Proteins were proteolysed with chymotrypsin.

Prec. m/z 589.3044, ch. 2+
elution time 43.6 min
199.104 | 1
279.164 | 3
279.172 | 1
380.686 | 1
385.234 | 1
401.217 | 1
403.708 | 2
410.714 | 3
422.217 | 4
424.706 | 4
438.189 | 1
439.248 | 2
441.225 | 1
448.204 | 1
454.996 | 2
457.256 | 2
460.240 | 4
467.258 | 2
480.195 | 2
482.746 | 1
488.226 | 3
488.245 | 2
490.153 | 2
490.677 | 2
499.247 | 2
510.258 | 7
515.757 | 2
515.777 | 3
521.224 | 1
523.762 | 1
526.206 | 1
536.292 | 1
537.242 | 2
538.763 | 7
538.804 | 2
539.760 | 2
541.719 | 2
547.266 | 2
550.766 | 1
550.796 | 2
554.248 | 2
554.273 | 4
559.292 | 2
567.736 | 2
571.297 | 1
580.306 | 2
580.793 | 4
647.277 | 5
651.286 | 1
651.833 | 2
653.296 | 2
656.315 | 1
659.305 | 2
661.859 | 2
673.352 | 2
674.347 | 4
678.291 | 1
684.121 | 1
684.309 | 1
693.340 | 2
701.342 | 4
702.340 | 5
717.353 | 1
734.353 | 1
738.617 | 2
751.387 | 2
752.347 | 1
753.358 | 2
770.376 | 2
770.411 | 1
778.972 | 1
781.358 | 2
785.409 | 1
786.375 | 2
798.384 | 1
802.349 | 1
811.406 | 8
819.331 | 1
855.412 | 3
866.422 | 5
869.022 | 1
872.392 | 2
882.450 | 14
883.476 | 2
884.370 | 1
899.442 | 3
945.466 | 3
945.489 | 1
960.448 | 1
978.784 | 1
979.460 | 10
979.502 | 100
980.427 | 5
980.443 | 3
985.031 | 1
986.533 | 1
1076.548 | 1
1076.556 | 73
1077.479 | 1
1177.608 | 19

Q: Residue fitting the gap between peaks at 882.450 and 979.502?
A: The difference is 97.052, which corresponds to proline (P), residue mass 97.053.

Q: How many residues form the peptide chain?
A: Its length is 10 residues.

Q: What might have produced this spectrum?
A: TPPANRDFFL [99%]

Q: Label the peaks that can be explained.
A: y2 = 279.17, b9++ = 523.76, int PANRD = 554.27, parent-H2O++ = 580.31, parent-NH3++ = 580.79, int PANRDF = 701.34, b7-H2O = 734.35, y6 = 811.41, y7 = 882.45, b8 = 899.44, y8 = 979.50, y9 = 1076.56, parent = 1177.61